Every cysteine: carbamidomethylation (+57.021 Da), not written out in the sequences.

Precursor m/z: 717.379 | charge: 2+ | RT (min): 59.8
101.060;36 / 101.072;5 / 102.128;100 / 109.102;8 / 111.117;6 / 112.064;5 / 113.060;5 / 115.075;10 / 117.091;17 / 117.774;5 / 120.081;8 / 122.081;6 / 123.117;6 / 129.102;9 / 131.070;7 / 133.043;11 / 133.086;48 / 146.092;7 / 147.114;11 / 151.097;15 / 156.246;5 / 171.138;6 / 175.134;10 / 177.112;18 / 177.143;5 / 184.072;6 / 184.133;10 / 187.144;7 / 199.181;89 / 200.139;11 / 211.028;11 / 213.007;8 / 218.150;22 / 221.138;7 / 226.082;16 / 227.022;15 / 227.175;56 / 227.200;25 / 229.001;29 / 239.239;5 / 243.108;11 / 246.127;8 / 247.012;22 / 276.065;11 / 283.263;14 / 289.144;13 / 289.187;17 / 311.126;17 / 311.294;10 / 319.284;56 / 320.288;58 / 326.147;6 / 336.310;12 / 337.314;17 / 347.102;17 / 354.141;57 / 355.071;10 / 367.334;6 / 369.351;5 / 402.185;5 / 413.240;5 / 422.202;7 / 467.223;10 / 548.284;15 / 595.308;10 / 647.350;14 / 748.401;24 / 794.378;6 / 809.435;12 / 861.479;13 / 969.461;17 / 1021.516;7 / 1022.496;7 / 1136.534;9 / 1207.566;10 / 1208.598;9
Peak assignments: y1-H2O = 129.102, immonium C(cam) = 133.043, y1 = 147.114, a2 = 199.181, y2-H2O = 200.139, y2 = 218.150, b2 = 227.175, y3 = 289.187, internal ADC = 347.102, b4 = 413.240, y5 = 548.284, y6 = 647.350, y7 = 748.401, y8 = 861.479, y9 = 1021.516, y10 = 1136.534, y11 = 1207.566
Proposed peptide: LLADCITVCVAAK
Certainty: 99%
Mods: only the fixed ones | Calculated mass: 1432.7418 Da | Explained intensity: 28% | Cleavages seen: 10 of 12 | Stretches of unproven order: C9-V10

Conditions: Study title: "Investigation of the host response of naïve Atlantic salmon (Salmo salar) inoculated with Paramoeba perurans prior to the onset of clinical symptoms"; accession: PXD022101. The sample material stems from Salmo salar. Experimental condition: material: blood serum. Peptides were produced with trypsin as the protease. Which instrument and fragmentation? Q Exactive and HCD.